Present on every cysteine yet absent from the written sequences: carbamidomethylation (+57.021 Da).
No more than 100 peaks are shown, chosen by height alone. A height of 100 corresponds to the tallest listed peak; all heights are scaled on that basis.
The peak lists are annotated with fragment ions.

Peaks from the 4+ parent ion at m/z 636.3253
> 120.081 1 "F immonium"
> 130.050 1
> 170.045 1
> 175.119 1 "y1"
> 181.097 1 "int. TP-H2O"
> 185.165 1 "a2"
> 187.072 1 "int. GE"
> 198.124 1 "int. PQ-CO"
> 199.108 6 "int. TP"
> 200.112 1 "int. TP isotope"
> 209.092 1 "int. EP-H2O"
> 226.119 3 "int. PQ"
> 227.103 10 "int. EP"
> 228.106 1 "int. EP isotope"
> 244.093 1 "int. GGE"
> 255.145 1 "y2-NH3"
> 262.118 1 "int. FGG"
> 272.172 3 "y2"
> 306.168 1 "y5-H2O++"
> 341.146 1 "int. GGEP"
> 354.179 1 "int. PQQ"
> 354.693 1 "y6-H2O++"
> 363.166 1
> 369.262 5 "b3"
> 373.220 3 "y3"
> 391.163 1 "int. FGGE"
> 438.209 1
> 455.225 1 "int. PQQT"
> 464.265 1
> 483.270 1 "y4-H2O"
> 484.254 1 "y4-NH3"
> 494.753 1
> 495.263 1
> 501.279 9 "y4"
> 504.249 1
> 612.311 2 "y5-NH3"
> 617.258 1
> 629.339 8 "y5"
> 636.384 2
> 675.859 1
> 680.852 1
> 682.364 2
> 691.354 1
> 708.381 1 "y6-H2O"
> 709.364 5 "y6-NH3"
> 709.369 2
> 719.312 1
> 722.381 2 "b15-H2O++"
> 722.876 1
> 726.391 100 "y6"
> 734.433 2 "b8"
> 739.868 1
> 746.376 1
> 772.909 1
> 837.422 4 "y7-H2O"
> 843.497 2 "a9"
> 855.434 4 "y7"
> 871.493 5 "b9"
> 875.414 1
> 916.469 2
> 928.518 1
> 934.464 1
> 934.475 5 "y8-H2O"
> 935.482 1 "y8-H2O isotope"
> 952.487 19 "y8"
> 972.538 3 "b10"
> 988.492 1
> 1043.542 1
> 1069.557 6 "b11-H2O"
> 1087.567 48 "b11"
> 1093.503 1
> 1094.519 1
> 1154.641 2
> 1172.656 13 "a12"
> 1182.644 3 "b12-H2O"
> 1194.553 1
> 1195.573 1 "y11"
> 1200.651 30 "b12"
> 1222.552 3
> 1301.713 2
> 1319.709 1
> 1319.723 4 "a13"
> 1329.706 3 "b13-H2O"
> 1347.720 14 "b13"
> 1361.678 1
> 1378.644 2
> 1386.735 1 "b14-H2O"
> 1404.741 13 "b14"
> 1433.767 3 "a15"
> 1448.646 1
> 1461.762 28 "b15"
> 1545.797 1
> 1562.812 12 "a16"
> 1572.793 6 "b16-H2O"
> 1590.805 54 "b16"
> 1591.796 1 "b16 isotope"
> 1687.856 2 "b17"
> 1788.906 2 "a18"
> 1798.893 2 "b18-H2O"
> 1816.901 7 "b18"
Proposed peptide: VLRPPGGGHTDIFGGEPEPQQTPR (99%)
Chemical formula: C111H172N34O35; Calculated mass: 2541.2724 Da; Error: -0.1 ppm; Intensity explained: 93%; Bond coverage: 17 of 23; Taxon: Trichoplusia ni; Precursor neutral mass: 2541.272 Da; Stretches of unproven order: V1-R3, P4-G8

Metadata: Organisms in this study: Spodoptera frugiperda and Trichoplusia ni. Recorded for this sample: strain: High Five; material: cells; extract: tryptic peptides, high pH reversed-phase prefractionated; method: MaxQuant Andromeda peak list, HCD FTMS. Cleaved with trypsin. Peaks come from MaxQuant's processed lists, in which most multiply charged fragments are given as 1+.